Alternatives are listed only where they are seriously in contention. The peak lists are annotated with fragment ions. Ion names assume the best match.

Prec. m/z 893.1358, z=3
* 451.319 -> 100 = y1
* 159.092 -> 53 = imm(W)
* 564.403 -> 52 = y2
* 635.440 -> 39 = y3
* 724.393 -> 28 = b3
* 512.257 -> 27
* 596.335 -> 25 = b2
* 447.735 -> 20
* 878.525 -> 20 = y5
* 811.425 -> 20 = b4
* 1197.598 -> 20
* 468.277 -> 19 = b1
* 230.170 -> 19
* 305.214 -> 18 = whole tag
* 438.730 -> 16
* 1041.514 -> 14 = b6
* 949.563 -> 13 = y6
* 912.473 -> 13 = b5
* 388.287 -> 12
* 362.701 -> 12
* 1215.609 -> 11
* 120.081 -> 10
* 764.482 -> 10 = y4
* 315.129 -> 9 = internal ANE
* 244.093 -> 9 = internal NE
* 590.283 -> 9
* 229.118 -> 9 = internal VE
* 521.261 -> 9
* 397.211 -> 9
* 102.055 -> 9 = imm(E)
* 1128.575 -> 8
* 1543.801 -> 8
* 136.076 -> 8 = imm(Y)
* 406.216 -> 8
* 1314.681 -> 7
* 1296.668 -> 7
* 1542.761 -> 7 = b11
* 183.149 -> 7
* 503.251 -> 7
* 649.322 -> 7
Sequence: [TMTpro]-YQQSTESSVVEWANEALK[TMTpro] [secure, 99%]
Molecular formula: C106[13C]14H187N25[15N]4O39 | Matched intensity: 67% | Cleavages seen: 13 of 17 | Residues whose order the peaks leave open: S7-E11

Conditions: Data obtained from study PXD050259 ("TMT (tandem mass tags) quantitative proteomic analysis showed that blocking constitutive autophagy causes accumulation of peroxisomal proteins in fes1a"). Organism of origin: Arabidopsis thaliana. Digestion protease: trypsin. Setup: Q Exactive HF, HCD.